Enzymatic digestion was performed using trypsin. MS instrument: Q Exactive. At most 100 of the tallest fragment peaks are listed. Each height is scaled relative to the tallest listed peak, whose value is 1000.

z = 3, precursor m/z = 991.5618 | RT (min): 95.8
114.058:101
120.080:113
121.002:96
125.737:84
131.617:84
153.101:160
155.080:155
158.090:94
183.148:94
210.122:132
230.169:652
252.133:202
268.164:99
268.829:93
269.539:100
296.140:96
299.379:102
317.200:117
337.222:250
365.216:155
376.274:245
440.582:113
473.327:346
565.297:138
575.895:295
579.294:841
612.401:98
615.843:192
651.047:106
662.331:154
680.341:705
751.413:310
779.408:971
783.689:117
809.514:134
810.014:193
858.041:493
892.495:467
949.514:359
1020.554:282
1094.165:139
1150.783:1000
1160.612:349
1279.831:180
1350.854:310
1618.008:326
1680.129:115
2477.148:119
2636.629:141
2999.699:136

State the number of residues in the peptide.
Number of residues: 24.

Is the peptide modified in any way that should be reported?
Yes, as follows: a TMT 6/10/11-plex tag on the N-terminus, phosphorylation on T10 and a TMT 6/10/11-plex tag on K24.

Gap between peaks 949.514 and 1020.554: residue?
A gap of 71.040 fits alanine (A), residue mass 71.037.

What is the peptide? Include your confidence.
[TMT6plex]-SFDTVIGAGT[Phospho]PPGLAEPLLVVRPK[TMT6plex]
Confidence in the match: 99%

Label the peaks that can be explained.
y8+ 1150.78
b5+ 779.41
b3+ 579.29
b4+ 680.34
intact tag 230.17
y14++ 858.04
b6+ 892.50
b7+ 949.51
b10-H3PO4+ 1160.61
y2+ 473.33
y13+ 1618.01
a5+ 751.41
y10+ 1350.85
y8++ 575.90
b8+ 1020.55
y1+ 376.27
int PPG 252.13
y13++ iso1 810.01
y9+ 1279.83
int PG 155.08
int PPGL 365.22
b4-H2O+ 662.33
int PPGLAE 565.30
y13++ 809.51
b1+ 317.20
F immonium 120.08
int PGL 268.16
y3-NH3+ 612.40